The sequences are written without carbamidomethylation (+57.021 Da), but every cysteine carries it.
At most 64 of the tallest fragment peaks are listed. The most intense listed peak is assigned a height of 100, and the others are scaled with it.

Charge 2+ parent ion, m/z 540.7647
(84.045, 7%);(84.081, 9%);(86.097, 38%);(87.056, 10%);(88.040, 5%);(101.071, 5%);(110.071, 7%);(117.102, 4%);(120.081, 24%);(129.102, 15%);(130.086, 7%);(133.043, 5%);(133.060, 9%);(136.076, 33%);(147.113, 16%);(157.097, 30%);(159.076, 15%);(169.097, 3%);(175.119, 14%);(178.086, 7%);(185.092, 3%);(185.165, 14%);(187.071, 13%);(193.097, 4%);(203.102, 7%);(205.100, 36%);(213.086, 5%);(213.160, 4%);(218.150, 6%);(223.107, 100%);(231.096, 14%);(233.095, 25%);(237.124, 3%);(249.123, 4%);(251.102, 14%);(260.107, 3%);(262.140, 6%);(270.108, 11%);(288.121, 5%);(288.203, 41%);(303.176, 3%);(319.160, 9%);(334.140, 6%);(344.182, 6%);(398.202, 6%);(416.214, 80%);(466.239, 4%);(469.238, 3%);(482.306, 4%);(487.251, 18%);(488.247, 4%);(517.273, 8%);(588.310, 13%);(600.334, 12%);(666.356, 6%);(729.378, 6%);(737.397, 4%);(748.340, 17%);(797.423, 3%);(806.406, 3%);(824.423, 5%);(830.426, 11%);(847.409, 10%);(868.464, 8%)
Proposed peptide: SYTELAPGDK
P(correct): 99%
Modified residues: none
Calculated monoisotopic mass: 1079.5135 Da
Intensity explained: 57%
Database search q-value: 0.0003
Neutral mass: 1079.515 Da
Order not fixed by the main ion series: S1-Y2
Peak assignments:
223.107: a2
416.214: y4
86.097: Imm-L/I
136.076: Imm-Y
233.095: b2-H2O
487.251: y5
147.113: y1
129.102: y1-H2O
251.102: b2
231.096: internal TE
600.334: y6
270.108: internal PGD
830.426: y8
84.081: Imm-K-NH3
319.160: y3
203.102: internal TE-CO
130.086: y1-NH3
84.045: Imm-E-H2O
398.202: y4-H2O
262.140: y2
729.378: y7
344.182: internal TEL
334.140: b3-H2O
88.040: Imm-D
213.086: internal TE-H2O
488.247: y9-H2O 2+
469.238: y5-H2O
169.097: internal AP
Another precursor seems to contribute: TMVCAGGDIR/2 at m/z 540.25, with y1 175.119, y2 288.203, y5 517.273, y6 588.310, y7 748.340, y8 847.409

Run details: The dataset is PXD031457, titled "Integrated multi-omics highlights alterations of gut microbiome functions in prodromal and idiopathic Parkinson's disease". Recorded for this sample: organism: human gut metagenome; material: feces. Proteins were digested with trypsin. Mass spectrometer used: Q Exactive HF.